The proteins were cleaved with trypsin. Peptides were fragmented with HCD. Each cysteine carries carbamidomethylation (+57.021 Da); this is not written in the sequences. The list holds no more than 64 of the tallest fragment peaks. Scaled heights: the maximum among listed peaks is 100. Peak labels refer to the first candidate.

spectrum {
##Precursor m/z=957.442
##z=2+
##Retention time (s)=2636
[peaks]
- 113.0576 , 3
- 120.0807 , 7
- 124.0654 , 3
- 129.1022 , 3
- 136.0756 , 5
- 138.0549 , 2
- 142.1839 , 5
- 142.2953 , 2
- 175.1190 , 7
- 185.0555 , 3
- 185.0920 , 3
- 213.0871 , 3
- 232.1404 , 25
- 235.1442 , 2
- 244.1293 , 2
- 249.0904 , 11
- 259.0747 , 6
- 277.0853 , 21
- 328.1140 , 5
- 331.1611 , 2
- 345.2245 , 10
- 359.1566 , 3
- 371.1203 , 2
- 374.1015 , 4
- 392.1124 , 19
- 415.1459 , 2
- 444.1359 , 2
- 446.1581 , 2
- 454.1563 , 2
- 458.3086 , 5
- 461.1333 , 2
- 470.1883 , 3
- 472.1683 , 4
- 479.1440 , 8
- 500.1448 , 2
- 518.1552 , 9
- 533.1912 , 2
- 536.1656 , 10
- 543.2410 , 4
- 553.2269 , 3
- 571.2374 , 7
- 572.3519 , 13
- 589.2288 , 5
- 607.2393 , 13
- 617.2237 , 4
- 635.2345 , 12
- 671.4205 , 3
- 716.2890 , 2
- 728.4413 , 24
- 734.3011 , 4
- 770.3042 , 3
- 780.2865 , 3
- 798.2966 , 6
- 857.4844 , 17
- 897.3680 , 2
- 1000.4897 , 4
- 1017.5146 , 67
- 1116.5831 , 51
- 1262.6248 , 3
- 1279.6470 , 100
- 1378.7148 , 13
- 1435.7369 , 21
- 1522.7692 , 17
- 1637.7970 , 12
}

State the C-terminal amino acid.
Arginine (R)

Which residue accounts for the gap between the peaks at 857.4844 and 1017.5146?
For a gap of 160.0302, the match is cysteine (C) with carbamidomethylation, with residue mass 160.0306.

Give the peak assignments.
175.1190 (y1 +R); 232.1404 (y2 +G); 345.2245 (y3 +I); 458.3086 (y4 +L); 572.3519 (y5 +N); 671.4205 (y6 +V); 728.4413 (y7 +G); 857.4844 (y8 +E); 1017.5146 (y9 +C); 1116.5831 (y10 +V); 1279.6470 (y11 +Y); 1378.7148 (y12 +V); 1435.7369 (y13 +G); 1522.7692 (y14 +S); 1637.7970 (y15 +D); 277.0853 (b2 +M(+15.99)E); 392.1124 (b3 +D); 479.1440 (b4 +S); 536.1656 (b5 +G); 635.2345 (b6 +V); 798.2966 (b7 +Y); 897.3680 (b8 +V); 1000.4897 (y9-NH3); 1262.6248 (y11-NH3); 213.0871 (b2-CH4SO); 259.0747 (b2-H2O); 328.1140 (b3-CH4SO); 374.1015 (b3-H2O); 415.1459 (b4-CH4SO); 461.1333 (b4-H2O); 472.1683 (b5-CH4SO); 518.1552 (b5-H2O); 571.2374 (b6-CH4SO); 617.2237 (b6-H2O); 734.3011 (b7-CH4SO); 780.2865 (b7-H2O); 249.0904 (a2); 607.2393 (a6); 770.3042 (a7); 244.1293 (internal-SGV); 359.1566 (internal-DSGV); 136.0756 (immonium Y)

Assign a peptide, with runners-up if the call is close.
M(+15.99)EDSGVYVCEGVNLIGR
Probability correct: 0.99
Also possible: -

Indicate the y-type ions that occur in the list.
y1, y2, y3, y4, y5, y6, y7, y8, y9, y10, y11, y12, y13, y14 and y15.

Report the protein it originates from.
Vascular cell adhesion protein 1 (Vcam1, P29533), residues 283 to 299; number of other genes with the same peptide: 1.

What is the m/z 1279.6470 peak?
You are looking at y11 at m/z 1279.6470, which corresponds to the last 11 residues (YVCEGVNLIGR), charge 1+.

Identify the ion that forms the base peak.
m/z 1279.6470 is identified as y11, representing the last 11 residues (YVCEGVNLIGR), charge 1+.